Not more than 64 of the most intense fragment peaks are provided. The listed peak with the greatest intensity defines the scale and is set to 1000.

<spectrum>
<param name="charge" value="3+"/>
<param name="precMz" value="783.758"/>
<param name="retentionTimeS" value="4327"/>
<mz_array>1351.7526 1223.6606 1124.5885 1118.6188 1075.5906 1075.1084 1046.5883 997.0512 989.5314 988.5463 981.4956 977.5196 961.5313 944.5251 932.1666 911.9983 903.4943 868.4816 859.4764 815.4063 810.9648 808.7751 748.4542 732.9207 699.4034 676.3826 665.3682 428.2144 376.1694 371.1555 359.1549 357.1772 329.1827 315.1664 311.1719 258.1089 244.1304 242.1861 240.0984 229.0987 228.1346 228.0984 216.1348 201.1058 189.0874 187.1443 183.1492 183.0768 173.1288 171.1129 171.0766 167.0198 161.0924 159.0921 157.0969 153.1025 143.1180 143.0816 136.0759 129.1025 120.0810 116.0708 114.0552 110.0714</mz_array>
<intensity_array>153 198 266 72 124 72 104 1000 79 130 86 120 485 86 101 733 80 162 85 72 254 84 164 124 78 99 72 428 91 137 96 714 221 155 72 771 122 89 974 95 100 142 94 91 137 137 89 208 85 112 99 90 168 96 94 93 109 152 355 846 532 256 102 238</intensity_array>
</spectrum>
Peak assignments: 748.4542 y6, 977.5196 y8 +ND, 1124.5885 y9 +F, 1223.6606 y10 +V, 1351.7526 y11 +K, 676.3826 y11++, 732.9207 y12++ +I, 810.9648 y14++ +GV, 868.4816 y15++ +D, 911.9983 y16++ +S, 961.5313 y17++ +V, 997.0512 y18++ +A, 1046.5883 y19++ +V, 1118.6188 y21++ +SG, 114.0552 b1 +[+42.0106]-A, 258.1089 b3 +SG, 357.1772 b4 +V, 428.2144 b5 +A, 216.1348 y2-H2O, 859.4764 y15-H2O++, 988.5463 y18-NH3++, 183.0768 b2-H2O, 240.0984 b3-H2O, 329.1827 a4, 129.1025 GV-CO internal, 143.1180 VA-CO internal, 157.0969 GV internal, 171.1129 VA internal, 228.1346 GVA internal, 242.1861 IK internal, 244.1304 SGV internal, 315.1664 SGVA internal, 359.1549 VSDG internal, 120.0810 F immonium
Ranking: {"[+42.0106]-ASGVAVSDGVIKVFNDMKVRKS": 0.99}
PTMs: acetylation on the N-terminus; Molecular formula: C102H173N29O32S; Calculated monoisotopic mass: 2348.2522 Da; Matched intensity: 74%; Bonds covered: 13 of 21; Protein: Cofilin-1 (CFL1, P23528); Protein positions: 2-23

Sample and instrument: Species listed for the study: Escherichia coli and Homo sapiens. Sample details: strain: A549; material: cells. Was there a digestion step? No, the peptides were measured without protease treatment. Mass spectrometer Orbitrap Exploris 480, fragmentation HCD.